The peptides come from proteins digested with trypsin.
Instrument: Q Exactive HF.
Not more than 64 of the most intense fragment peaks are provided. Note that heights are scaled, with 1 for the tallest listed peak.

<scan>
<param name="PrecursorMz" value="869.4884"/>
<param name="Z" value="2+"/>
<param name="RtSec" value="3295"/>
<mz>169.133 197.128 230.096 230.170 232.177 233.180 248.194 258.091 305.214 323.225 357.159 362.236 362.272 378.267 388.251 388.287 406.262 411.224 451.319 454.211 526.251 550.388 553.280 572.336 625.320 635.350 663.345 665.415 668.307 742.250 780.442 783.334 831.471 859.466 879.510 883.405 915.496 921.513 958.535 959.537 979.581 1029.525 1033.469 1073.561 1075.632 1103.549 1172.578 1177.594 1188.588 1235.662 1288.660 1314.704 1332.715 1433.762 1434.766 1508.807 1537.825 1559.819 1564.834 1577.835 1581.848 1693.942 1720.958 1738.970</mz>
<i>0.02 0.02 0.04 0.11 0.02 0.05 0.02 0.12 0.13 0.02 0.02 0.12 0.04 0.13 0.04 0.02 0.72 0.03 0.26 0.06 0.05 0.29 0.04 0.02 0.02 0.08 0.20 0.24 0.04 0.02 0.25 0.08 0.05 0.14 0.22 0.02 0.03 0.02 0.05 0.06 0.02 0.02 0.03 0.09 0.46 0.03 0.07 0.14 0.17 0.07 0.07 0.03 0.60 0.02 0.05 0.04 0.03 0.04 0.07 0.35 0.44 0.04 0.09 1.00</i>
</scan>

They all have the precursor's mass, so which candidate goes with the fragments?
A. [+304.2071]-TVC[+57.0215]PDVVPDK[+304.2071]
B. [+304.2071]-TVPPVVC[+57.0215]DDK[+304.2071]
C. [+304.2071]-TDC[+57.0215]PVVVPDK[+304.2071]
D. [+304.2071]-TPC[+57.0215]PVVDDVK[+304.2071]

It's D: [+304.2071]-TPC[+57.0215]PVVDDVK[+304.2071]. Match counts for b and y ions: 3 for A, 3 for B, 3 for C and 14 for D.

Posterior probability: 0.99
Assignments:
- internal PV-CO, 169.13
- internal PV, 197.13
- internal PC[+57.0215]-CO, 230.10
- internal PC[+57.0215], 258.09
- tag ion, 305.21
- internal C[+57.0215]PV, 357.16
- a1, 378.27
- b1, 406.26
- internal PVVD, 411.22
- y1, 451.32
- internal PC[+57.0215]PV, 454.21
- internal PVVDD, 526.25
- y2, 550.39
- internal PC[+57.0215]PVV, 553.28
- internal PVVDDV, 625.32
- a3, 635.35
- b3, 663.35
- y3, 665.42
- internal PC[+57.0215]PVVD, 668.31
- y4, 780.44
- a5, 831.47
- b5, 859.47
- y5, 879.51
- b6, 958.54
- b7, 1073.56
- y7, 1075.63
- b8, 1188.59
- y8, 1235.66
- y9-H2O, 1314.70
- y9, 1332.72